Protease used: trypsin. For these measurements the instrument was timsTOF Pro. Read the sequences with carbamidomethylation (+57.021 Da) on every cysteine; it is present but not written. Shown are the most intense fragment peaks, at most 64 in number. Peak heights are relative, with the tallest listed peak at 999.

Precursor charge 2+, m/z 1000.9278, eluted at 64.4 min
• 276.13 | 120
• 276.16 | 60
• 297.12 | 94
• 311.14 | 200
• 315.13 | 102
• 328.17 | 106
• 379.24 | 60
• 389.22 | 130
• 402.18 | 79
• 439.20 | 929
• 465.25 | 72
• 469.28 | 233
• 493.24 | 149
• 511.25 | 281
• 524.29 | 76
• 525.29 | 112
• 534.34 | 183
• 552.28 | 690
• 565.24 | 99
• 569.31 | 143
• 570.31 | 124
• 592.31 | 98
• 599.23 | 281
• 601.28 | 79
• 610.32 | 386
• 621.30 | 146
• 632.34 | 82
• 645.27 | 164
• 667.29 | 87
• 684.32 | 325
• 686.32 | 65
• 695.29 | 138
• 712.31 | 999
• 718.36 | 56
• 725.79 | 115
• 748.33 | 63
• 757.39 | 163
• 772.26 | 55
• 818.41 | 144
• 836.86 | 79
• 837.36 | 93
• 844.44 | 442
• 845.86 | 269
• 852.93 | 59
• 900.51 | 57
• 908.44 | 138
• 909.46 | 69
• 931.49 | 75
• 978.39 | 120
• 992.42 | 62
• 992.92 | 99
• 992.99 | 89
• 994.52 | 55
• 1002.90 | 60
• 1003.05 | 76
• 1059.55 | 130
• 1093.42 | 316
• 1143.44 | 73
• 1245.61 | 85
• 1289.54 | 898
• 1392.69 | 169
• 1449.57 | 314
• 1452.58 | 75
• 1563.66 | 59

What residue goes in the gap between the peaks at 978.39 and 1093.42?
The match is aspartate (D): gap 115.03, residue mass 115.03.

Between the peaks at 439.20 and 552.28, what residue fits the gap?
It works out to 113.08, which fits leucine or isoleucine (L/I) (residue mass 113.08).

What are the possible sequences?
YFQLCPVDDDDDELEK (confidence 0.99)

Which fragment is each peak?
712.31 [b(5)], 439.20 [b(3)], 1289.54 [y(11)], 552.28 [b(4)], 684.32 [a(5)], 1093.42 [y(9)], 1449.57 [y(12)], 845.86 [y(14) 2+], 311.14 [b(2)], 645.27 [y(11) 2+], 695.29 [b(5)-NH3], 908.44 [b(7)], 389.22 [internal-FQL], 276.13 [internal-FQ], 978.39 [y(8)], 992.92 [parent-NH3 2+ isotope], 837.36 [y(14)-NH3 2+], 836.86 [y(14)-H2O 2+], 402.18 [internal-QLC], 524.29 [a(4)], 748.33 [y(6)], 992.42 [parent-NH3 2+]

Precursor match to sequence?
A theoretical m/z of 1000.9251 puts the error at +2.7 ppm.

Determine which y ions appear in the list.
y6, y8, y9, y11, y12 and y14.

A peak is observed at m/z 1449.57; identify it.
m/z 1449.57 represents y(12), namely the last 12 residues (CPVDDDDDELEK), charge 1+.